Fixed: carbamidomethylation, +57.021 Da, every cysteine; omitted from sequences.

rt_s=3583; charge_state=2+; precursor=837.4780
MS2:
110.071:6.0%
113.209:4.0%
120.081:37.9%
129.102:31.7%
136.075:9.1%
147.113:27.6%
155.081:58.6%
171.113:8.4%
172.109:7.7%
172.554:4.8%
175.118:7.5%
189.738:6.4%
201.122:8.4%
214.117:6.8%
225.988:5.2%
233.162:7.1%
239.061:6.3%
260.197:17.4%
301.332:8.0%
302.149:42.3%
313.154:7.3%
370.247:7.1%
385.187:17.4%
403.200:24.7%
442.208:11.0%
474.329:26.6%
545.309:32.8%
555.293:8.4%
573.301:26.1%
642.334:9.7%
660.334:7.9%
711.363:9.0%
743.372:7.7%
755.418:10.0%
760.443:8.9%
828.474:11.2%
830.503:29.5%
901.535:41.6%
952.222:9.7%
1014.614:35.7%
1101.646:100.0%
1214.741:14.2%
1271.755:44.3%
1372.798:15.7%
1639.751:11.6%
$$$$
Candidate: PGFTGLSIADQITLLK
Confidence: 0.99
Modifications: none | Theoretical neutral mass: 1672.9400 Da | Intensity explained: 84% | Protein match: Retinoic acid receptor gamma (RARG, P13631) | Residues: 249-264 | Observed mass: 1672.941 Da | Stretches of unproven order: P1-G2, D10-I12, T13-L14
Fragment assignments: 120.08 (immonium F), 129.10 (y1-H2O), 147.11 (y1), 155.08 (b2), 171.11 (int GL), 201.12 (int LS), 260.20 (y2), 302.15 (b3), 385.19 (b4-H2O), 403.20 (b4), 442.21 (b5-H2O), 474.33 (y4), 545.31 (a6), 555.29 (b6-H2O), 573.30 (b6), 642.33 (b7-H2O), 660.33 (b7), 755.42 (b8-H2O), 760.44 (y14²⁺), 828.47 (precursor-H2O²⁺), 830.50 (y7), 901.54 (y8), 1014.61 (y9), 1101.65 (y10), 1214.74 (y11), 1271.76 (y12), 1372.80 (y13)

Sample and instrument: The sample was obtained from Homo sapiens. These are HCD spectra.